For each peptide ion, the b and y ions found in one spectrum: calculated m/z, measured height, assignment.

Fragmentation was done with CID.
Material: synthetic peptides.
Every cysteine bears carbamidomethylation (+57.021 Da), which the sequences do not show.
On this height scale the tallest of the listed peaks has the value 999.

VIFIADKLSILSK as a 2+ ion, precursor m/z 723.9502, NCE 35
213.1598 45 b2+
234.1448 50 y2+
347.2289 78 y3+
360.2282 139 b3+
394.7657 8 y7++
452.2791 7 y8++
460.3130 41 y4+
473.3122 49 b4+
487.7977 48 y9++
494.2973 4 b9++
544.3397 183 y10++
544.3494 183 b5+
547.3450 117 y5+
607.3813 12 b11++
617.8739 999 y11++
650.8974 19 b12++
659.3763 99 b6+
660.4291 154 y6+
674.4160 142 y12++
787.4713 28 b7+
788.5240 274 y7+
900.5553 86 b8+
903.5510 278 y8+
974.5881 504 y9+
987.5873 55 b9+
1087.6721 202 y10+
1100.6714 70 b10+
1213.7555 78 b11+
1234.7406 257 y11+
1300.7875 44 b12+
1347.8246 1 y12+

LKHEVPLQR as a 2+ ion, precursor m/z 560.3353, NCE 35
175.1190 22 y1+
242.1863 76 b2+
257.1608 1 y4++
303.1775 38 y2+
304.1818 9 b5++
371.2163 7 y6++
379.2452 16 b3+
416.2616 20 y3+
439.7458 999 y7++
473.2794 10 b8++
503.7932 27 y8++
508.2878 65 b4+
513.3143 195 y4+
607.3562 104 b5+
612.3828 160 y5+
704.4090 19 b6+
741.4254 180 y6+
817.4930 15 b7+
878.4843 268 y7+
945.5516 24 b8+
1006.5792 1 y8+

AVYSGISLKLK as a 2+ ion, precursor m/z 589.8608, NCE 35
171.1128 16 b2+
260.1969 40 y2+
294.7076 2 y5++
334.1761 47 b3+
351.2496 2 y6++
379.7604 20 y7++
388.2918 48 y3+
421.2082 33 b4+
423.2764 47 y8++
460.2660 22 b9++
478.2296 30 b5+
501.3759 47 y4+
504.8080 999 y9++
516.8080 1 b10++
554.3422 81 y10++
678.3457 12 b7+
701.4920 72 y6+
758.5134 263 y7+
791.4298 16 b8+
845.5455 300 y8+
919.5247 12 b9+
1008.6088 323 y9+
1032.6088 78 b10+
1107.6772 1 y10+

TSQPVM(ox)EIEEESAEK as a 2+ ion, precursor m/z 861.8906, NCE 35
276.1554 10 y2+
317.1456 15 b3+
347.1925 26 y3+
411.1798 6 y7++
414.1983 8 b4+
434.2245 74 y4+
513.2667 32 b5+
532.2431 8 y9++
563.2672 59 y5+
605.7608 19 y10++
655.2950 58 y11++
660.3021 56 b6+
692.3098 91 y6+
703.8214 776 y12++
767.8507 545 y13++
789.3447 52 b7+
811.3667 34 y14++
821.3523 219 y7+
902.4288 42 b8+
934.4364 101 y8+
1031.4714 37 b9+
1063.4790 126 y9+
1160.5140 21 b10+
1210.5144 146 y10+
1289.5565 30 b11+
1309.5828 28 y11+
1376.5886 9 b12+
1406.6355 999 y12+
1447.6257 8 b13+
1534.6941 7 y13+
1576.6683 23 b14+
1621.7262 1 y14+